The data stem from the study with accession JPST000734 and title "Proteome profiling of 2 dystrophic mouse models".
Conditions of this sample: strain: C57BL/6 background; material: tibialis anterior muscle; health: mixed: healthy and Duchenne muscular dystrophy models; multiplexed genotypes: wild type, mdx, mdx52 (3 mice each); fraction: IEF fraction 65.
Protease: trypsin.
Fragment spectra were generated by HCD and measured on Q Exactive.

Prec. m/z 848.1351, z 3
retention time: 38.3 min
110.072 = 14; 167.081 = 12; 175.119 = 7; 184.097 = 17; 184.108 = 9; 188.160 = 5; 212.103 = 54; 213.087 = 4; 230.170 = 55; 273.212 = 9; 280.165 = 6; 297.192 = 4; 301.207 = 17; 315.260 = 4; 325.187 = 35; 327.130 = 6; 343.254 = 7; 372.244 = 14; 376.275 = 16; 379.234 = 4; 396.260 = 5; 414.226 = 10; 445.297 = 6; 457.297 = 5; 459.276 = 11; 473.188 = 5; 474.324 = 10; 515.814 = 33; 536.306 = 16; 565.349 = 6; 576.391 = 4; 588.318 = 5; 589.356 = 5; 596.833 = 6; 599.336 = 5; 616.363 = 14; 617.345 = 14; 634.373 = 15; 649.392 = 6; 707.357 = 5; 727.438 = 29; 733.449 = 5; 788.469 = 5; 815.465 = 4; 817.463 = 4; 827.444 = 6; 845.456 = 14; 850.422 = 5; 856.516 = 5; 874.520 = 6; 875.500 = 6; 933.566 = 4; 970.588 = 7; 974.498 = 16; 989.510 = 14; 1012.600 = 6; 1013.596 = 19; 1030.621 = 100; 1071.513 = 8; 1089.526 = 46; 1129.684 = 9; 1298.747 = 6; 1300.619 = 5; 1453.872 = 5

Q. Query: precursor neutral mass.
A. Take the m/z, subtract 1.00728, multiply what remains by 3, and you get 2541.383 Da.

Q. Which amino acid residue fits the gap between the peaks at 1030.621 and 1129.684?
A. Gap 99.063: valine (V), residue mass 99.068.

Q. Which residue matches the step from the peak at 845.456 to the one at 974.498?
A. Between the peaks lies a gap of 129.042, matching glutamate (E), for which the residue mass is 129.043.

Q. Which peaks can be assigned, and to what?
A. y1 +R at 175.119; y4 +SNK(+229.16) at 733.449; y6 +SI at 933.566; y7 +P at 1030.621; y7^2+ at 515.814; y8 +V at 1129.684; y8^2+ at 565.349; y11 +PNL at 1453.872; y11^2+ at 727.438; b1 +(+229.16)-A at 301.207; b2 +A at 372.244; b3 +S at 459.276; b5 +GT at 617.345; b6 +K(+100.02) at 845.456; b7 +E at 974.498; b8 +D at 1089.526; b10 +PN at 1300.619; b11^2+ +L at 707.357; y7-NH3 at 1013.596; b5-H2O at 599.336; b6-H2O at 827.444; b6-H2O^2+ at 414.226; b8-H2O at 1071.513; a1 at 273.212; a6 at 817.463; internal-PN-CO at 184.108; internal-PN at 212.103; internal-DP at 213.087; internal-PNL at 325.187; internal-DPN at 327.130; internal-K(+100.02)ED at 473.188; whole tag at 230.170

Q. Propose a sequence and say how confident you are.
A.
* (+229.16)-AASGTK(+100.02)EDPNLVPSISNK(+229.16)R, 90%

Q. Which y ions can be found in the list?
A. y1, y4, y6, y7, y8 and y11.

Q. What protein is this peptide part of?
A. Cytochrome c oxidase subunit 5B, mitochondrial (Cox5b, P19536), residues 68 to 86; the same sequence is also encoded elsewhere (other genes: 1).

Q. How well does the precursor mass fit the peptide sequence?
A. Compared with the calculated m/z (848.1341), the error amounts to +1.2 ppm.